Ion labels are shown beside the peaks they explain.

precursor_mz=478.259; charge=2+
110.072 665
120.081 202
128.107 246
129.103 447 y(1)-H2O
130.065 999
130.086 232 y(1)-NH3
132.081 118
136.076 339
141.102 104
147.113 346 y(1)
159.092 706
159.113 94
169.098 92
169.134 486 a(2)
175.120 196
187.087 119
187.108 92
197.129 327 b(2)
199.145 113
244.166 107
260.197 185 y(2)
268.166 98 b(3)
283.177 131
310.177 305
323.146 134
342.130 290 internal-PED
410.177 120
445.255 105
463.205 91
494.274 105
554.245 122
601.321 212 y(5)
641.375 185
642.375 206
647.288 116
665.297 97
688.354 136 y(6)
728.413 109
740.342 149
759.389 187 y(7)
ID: [Delta:H(2)C(2)]-VAASPEDIK (fairly confident)
Calculated mass: 954.5022 Da
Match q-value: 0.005
Organism: Homo sapiens

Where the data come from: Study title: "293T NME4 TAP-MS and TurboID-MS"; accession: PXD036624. In terms of species, the sample is from Homo sapiens. The enzyme used for digestion was trypsin. The measurements used Q Exactive HF as the mass spectrometer and HCD for fragmentation.